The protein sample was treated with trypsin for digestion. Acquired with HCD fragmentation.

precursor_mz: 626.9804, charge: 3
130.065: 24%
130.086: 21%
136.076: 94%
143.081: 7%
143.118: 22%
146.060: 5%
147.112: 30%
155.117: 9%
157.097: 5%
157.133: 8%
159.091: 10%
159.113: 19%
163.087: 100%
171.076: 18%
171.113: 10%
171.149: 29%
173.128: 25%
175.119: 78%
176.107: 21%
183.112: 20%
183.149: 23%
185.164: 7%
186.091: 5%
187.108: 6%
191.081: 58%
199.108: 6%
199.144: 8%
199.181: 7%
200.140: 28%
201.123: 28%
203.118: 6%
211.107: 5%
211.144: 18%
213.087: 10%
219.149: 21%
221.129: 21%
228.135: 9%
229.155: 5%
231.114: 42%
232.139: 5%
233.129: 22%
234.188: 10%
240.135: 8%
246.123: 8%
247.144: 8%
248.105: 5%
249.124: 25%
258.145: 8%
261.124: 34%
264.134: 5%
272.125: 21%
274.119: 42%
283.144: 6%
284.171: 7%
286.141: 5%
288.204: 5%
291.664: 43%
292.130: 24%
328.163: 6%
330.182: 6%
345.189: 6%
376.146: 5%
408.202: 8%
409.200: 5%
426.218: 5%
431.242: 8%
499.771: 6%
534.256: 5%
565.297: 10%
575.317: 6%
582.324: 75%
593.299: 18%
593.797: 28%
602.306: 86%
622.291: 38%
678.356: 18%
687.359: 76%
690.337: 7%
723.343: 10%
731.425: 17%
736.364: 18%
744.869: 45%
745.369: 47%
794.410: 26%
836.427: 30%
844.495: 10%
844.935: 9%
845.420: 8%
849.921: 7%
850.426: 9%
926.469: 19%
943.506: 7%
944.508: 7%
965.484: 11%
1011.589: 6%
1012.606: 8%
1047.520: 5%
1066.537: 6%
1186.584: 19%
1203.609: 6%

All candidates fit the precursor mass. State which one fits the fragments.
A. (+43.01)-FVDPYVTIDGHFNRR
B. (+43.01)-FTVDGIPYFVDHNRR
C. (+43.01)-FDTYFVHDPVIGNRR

The peptide is (+43.01)-FTVDGIPYFVDHNRR (B). b and y ions matched to peaks: 3 for A, 11 for B and 3 for C.

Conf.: 99%
Assignments: {"imm(Y)": 136.076, "internal-GI-CO": 143.118, "a1": 163.087, "internal-GI": 171.113, "internal-TV-CO": 173.128, "y1": 175.119, "internal-TV-H2O": 183.112, "internal-IP-CO": 183.149, "b1": 191.081, "internal-TV": 201.123, "internal-IP": 211.144, "internal-FV-CO": 219.149, "internal-PY-CO": 233.129, "internal-FV": 247.144, "internal-PY": 261.124, "a2": 264.134, "internal-VDG": 272.125, "b2-H2O": 274.119, "internal-DGI": 286.141, "y4(2+)": 291.664, "b2": 292.130, "y4-NH3": 565.297, "y4": 582.324, "y9-H2O(2+)": 593.299, "y9-NH3(2+)": 593.797, "y9(2+)": 602.306, "internal-PYFVD": 622.291, "y11-H2O(2+)": 678.356, "y11(2+)": 687.359, "y12-NH3(2+)": 736.364, "y12(2+)": 744.869, "y12(2+) 13C": 745.369, "y13(2+)": 794.410, "y14-NH3(2+)": 836.427, "y14(2+)": 844.935, "y7-NH3": 926.469, "y9-NH3": 1186.584, "y9": 1203.609}